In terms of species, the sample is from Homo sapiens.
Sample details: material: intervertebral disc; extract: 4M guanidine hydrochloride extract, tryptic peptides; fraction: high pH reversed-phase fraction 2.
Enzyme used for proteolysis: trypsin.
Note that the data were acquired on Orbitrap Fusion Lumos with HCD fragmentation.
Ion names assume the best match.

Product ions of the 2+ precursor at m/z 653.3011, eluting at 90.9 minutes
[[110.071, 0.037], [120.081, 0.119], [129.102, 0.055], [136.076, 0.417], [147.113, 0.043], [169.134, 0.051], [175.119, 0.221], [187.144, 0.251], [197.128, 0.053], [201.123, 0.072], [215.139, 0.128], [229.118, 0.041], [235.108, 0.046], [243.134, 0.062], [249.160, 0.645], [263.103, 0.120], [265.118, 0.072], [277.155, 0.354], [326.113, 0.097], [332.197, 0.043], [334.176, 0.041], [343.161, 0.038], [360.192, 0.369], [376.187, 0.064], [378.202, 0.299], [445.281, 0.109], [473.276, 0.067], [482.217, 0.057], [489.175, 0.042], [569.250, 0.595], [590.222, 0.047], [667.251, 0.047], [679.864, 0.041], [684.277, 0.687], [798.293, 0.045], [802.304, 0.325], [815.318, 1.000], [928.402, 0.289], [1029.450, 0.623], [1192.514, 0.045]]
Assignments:
- y6, 815.318
- y5, 684.277
- a2, 249.160
- y8, 1029.450
- y4, 569.250
- Y immonium, 136.076
- b3-H2O, 360.192
- b2, 277.155
- b3, 378.202
- y7, 928.402
- internal-TI-CO, 187.144
- y1, 175.119
- internal-TI, 215.139
- F immonium, 120.081
- internal-YT, 265.118
- b4-H2O, 473.276
- y3, 482.217
- internal-TI-H2O, 197.128
- y5-NH3, 667.251
- internal-SF, 235.108
- y6-NH3, 798.293
- y9, 1192.514
Top hit: LYTIMN[Deamidated]SFC[Carbamidomethyl]R (almost certain)
Formula: C57H88N14O17S2
Calculated mass: 1304.5893 Da
Error: -1.3 ppm
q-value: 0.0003
From protein: Cytokine-like protein 1 (CYTL1, Q9NRR1)
Location: 99-108
Protein's organism: Homo sapiens
Observed mass: 1304.588 Da